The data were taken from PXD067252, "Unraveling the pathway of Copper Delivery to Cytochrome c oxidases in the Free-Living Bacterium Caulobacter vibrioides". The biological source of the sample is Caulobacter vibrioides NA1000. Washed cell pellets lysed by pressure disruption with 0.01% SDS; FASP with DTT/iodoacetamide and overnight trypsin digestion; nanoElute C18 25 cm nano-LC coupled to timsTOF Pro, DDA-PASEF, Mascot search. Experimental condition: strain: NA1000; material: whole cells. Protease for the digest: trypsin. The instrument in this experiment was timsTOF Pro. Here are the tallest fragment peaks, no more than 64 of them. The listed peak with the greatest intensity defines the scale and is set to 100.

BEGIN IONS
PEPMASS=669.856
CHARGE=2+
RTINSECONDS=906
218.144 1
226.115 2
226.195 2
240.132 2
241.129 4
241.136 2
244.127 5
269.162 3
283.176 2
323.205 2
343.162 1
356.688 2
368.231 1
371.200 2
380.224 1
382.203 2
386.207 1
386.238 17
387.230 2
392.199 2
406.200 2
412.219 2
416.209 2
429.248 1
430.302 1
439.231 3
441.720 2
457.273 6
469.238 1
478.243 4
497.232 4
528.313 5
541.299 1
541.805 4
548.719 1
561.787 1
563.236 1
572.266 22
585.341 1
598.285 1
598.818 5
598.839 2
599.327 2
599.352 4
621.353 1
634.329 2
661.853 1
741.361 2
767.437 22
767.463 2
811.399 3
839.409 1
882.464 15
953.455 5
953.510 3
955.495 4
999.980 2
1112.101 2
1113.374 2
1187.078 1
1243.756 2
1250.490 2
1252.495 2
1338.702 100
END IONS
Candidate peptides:
#1 AADKADPAAAAPAAK (99%)
PTMs: none
Elemental formula: C57H95N17O20
Explained intensity: 72%
Bond coverage: 10 of 14
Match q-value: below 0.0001
Protein match: ABC transporter substrate-binding protein (CCNA_01909, A0A0H3C925)
Residues: 28-42
Neutral mass: 1337.697 Da
What each peak is:
* 1338.702 = parent
* 572.266 = b6
* 767.437 = y9
* 386.238 = y4
* 882.464 = y10
* 457.273 = y5
* 953.455 = b11
* 598.818 = y13++
* 528.313 = y6
* 599.352 = y7
* 811.399 = b9
* 953.510 = y11
* 439.231 = b5-H2O
* 634.329 = y14++
* 412.219 = int. KADP
* 240.132 = int. PAA
* 441.720 = b10++
* 406.200 = b9++
* 386.207 = b4
* 541.299 = y12++
* 368.231 = y4-H2O